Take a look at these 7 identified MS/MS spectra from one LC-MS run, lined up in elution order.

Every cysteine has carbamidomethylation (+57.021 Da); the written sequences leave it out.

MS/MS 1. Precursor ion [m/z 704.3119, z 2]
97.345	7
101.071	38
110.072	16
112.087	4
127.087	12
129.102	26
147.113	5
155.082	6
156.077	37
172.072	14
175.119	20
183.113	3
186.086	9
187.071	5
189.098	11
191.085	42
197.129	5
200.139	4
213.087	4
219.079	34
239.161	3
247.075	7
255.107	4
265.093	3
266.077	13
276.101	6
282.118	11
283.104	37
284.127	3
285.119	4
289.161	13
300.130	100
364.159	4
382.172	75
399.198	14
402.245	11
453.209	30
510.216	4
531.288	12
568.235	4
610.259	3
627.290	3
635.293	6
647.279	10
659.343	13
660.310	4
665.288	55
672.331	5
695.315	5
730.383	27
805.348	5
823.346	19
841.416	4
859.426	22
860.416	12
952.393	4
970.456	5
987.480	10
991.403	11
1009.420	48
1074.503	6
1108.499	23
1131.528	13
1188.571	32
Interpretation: NGQVGEGTPDAPEH
Probability correct: 0.99
Molecular formula: C57H86N18O24 | Protein match: 2-oxoglutarate synthase (Moth_0034, Q2RMG5) | Residues: 251-264
Assigned peaks: 300.130 is b3, 382.172 is y3, 665.288 is y6, 1009.420 is y10, 101.071 is imm(Q), 156.077 is y1, 283.104 is b3-17, 453.209 is y4, 1108.499 is y11, 110.072 is imm(H), 399.198 is b4, 172.072 is b2, 991.403 is y10-18, 282.118 is b3-18, 186.086 is int(GQ), 805.348 is y8-18, 187.071 is int(GE), 364.159 is y3-18, 568.235 is y5, 952.393 is y9, 510.216 is int(PDAPE), 285.119 is y2, 213.087 is int(PD), 610.259 is y12-17^2

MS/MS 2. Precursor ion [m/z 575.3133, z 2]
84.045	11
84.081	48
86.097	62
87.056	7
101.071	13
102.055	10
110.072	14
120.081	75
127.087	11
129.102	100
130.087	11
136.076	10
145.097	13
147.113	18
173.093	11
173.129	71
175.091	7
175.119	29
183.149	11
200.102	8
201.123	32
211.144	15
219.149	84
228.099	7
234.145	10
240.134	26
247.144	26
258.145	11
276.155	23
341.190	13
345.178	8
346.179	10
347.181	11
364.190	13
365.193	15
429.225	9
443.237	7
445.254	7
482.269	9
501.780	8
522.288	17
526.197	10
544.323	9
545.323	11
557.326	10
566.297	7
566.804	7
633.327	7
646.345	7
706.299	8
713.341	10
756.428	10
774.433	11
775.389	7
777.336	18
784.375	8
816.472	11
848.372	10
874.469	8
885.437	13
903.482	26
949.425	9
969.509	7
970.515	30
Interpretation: FVEKELQKE
Probability correct: 0.99
Molecular formula: C52H84N12O17
Assigned peaks: 219.149 is a2, 120.081 is imm(F), 86.097 is imm(L/I), 84.081 is imm(K-17), 903.482 is y7, 247.144 is b2, 276.155 is y2, 365.193 is b6-17^2, 101.071 is imm(Q), 258.145 is y2-18, 84.045 is imm(E-18), 774.433 is y6, 756.428 is y6-18, 102.055 is imm(E), 429.225 is b7-17^2, 874.469 is b7, 501.780 is b8^2, 633.327 is b5, 566.804 is precursor-17^2, 646.345 is y5, 566.297 is precursor-18^2, 443.237 is y7-18^2

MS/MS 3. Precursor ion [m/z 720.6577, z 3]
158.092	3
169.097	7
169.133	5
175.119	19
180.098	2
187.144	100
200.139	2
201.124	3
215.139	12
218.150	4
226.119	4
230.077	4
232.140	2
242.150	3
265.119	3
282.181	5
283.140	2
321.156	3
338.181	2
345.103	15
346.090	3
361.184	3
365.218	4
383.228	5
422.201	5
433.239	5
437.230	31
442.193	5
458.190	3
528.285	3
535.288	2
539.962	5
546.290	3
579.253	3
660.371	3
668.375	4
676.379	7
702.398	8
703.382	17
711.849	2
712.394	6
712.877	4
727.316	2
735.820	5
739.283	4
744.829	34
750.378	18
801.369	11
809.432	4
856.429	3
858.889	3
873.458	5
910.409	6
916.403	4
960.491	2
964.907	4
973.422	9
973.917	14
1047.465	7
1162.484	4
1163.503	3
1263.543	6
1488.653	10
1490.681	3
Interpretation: TIDNDLPQTDHCPGYGSAAK
Probability correct: 0.99
Molecular formula: C90H138N26O34S | Protein match: Pyrophosphate--fructose 6-phosphate 1-phosphotransferase (pfp, Q2RJ41) | Residues: 137-156
Assigned peaks: 187.144 is a2, 744.829 is y14^2, 750.378 is y8, 345.103 is int(DND), 973.917 is y18^2 iso1, 215.139 is b2, 801.369 is y15^2, 1488.653 is y14, 973.422 is y18^2, 1047.465 is y10, 1263.543 is y12, 910.409 is y9, 433.239 is y5, 442.193 is int(PQTD), 735.820 is y14-18^2, 218.150 is y2, 226.119 is int(PQ), 964.907 is y18-17^2, 1162.484 is y11, 230.077 is int(DN), 739.283 is int(PQTDHC), 858.889 is y16^2, 458.190 is int(IDND), 201.124 is y2-17, 579.253 is int(PQTDH), 180.098 is y4-17^2, 200.139 is y2-18

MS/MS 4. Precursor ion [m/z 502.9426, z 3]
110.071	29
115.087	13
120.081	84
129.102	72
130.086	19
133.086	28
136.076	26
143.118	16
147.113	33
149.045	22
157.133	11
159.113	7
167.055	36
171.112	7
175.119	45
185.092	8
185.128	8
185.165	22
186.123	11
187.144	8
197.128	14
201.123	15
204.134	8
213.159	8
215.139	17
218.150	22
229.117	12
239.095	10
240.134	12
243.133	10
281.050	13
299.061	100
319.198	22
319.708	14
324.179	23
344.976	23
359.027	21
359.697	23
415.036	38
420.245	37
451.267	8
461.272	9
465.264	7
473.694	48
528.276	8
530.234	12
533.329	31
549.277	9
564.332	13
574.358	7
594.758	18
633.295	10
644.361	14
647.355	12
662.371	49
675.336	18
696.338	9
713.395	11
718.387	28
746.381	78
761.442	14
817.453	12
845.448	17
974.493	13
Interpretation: LEREFAVEITTAK
Probability correct: 0.99
Molecular formula: C67H111N17O22
Assigned peaks: 120.081 is imm(F), 746.381 is b6, 129.102 is y1-18, 662.371 is y6, 420.245 is y4, 147.113 is y1, 533.329 is y5, 718.387 is a6, 319.198 is y3, 218.150 is y2, 130.086 is y1-17, 215.139 is a2, 845.448 is b7, 201.123 is y2-17, 761.442 is y7, 644.361 is y6-18, 974.493 is b8, 817.453 is a7, 243.133 is b2, 528.276 is b4

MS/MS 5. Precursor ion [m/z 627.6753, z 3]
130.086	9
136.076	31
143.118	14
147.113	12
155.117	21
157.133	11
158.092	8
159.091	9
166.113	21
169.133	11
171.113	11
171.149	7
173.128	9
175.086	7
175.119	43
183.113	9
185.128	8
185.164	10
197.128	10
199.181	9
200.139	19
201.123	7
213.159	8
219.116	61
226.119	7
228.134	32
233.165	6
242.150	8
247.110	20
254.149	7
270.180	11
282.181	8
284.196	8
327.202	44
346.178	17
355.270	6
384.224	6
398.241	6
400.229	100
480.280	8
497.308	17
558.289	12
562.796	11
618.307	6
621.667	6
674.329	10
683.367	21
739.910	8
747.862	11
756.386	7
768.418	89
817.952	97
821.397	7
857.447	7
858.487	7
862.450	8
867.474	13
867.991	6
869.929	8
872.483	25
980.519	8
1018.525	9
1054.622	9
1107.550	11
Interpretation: M[+15.9949]VVGLIQPSRGEIFYR
Probability correct: 0.90
Molecular formula: C85H137N23O23S
Assigned peaks: 817.952 is y14^2, 768.418 is y13^2, 219.116 is a2, 175.119 is y1, 136.076 is imm(Y), 683.367 is y11^2, 247.110 is b2, 346.178 is b3, 143.118 is int(GL-28), 171.113 is int(GL), 1107.550 is y9-17, 270.180 is int(VGL), 562.796 is y9^2, 183.113 is b2-64, 284.196 is int(GLI), 282.181 is b3-64, 242.150 is int(IQ), 739.910 is y12^2, 158.092 is y1-17, 858.487 is y15-18^2, 226.119 is int(QP), 618.307 is y10-17^2, 621.667 is precursor-18^3

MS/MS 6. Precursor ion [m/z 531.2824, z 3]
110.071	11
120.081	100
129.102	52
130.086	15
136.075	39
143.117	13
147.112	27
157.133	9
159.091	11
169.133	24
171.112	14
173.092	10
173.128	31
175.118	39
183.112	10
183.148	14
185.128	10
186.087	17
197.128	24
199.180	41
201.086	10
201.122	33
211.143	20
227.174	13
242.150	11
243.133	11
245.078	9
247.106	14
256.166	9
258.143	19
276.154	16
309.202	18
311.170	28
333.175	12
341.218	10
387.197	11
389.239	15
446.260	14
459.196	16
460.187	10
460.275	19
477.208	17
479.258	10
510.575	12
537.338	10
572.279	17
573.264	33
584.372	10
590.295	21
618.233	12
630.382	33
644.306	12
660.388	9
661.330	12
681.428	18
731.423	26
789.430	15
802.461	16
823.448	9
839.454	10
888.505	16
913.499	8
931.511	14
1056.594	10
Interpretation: QYANLAEATVAALEK
Probability correct: 0.99
Molecular formula: C70H114N18O24 | Protein match: 3-methyl-2-oxobutanoate hydroxymethyltransferase (panB, Q2RM79) | Residues: 237-251
Assigned peaks: 129.102 is y1-18, 136.075 is imm(Y), 630.382 is y6, 573.264 is b5-17, 147.112 is y1, 731.423 is y7, 590.295 is b5, 460.275 is y4, 258.143 is y2-18, 477.208 is b4, 572.279 is b5-18, 459.196 is b4-18, 802.461 is y8, 276.154 is y2, 389.239 is y3, 130.086 is y1-17, 931.511 is y9, 644.306 is b6-17, 661.330 is b6, 242.150 is int(VAA), 460.187 is b4-17, 256.166 is int(AAL), 913.499 is y9-18

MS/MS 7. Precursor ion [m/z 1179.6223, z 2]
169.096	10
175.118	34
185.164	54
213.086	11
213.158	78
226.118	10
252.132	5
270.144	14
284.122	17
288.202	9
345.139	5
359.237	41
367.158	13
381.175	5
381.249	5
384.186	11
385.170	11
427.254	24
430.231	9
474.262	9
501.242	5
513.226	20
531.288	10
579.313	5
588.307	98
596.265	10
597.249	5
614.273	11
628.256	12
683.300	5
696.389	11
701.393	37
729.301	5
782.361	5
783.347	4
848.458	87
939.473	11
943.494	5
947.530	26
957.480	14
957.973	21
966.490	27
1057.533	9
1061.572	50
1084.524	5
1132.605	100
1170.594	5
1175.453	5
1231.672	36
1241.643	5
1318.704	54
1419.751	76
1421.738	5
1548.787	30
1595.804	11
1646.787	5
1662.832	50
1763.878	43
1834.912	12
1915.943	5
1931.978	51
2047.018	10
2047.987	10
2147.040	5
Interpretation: IVVDPATNETSVANVFIGGDALR
Probability correct: 0.99
Molecular formula: C103H168N28O35
Assigned peaks: 1132.605 is y11, 588.307 is y6, 848.458 is y8, 213.158 is b2, 1419.751 is y14, 185.164 is a2, 1318.704 is y13, 1931.978 is y19, 1662.832 is y16, 1061.572 is y10, 1763.878 is y17, 359.237 is y3, 701.393 is y7, 1231.672 is y12, 175.118 is y1, 1548.787 is y15, 966.490 is y19^2, 947.530 is y9, 427.254 is b4, 957.973 is y19-17^2, 513.226 is int(PATNE), 284.122 is int(DPA), 957.480 is y19-18^2, 270.144 is int(PAT), 1834.912 is y18, 614.273 is int(PATNET), 939.473 is b9, 213.086 is int(DP), 384.186 is int(PATN), 696.389 is b7, 385.170 is int(DPAT), 531.288 is y5, 2047.018 is y20, 169.096 is int(PA), 288.202 is y2, 474.262 is y4, 252.132 is int(PAT-18), 345.139 is int(TNE), 1170.594 is precursor-18^2

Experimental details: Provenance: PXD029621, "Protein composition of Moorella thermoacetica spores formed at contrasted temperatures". The origin of the sample is Moorella thermoacetica ATCC 39073. The study asks how sporulation temperature affects the structure and protein composition of Moorella thermoacetica spores. Spores were produced at the optimal (55 °C) or low-limit (45 °C) temperature, and total spore protein extracts were compared by label-free shotgun proteomics on three biological replicates per temperature. Sample details: strain: ATCC 39073; material: spores; treatment: sporulation at 55 °C; medium: meat liver agar; extract: total spore protein extract. Proteins were cut into peptides with trypsin. The fragmentation method was HCD, and the measurements were made on Exactive Plus.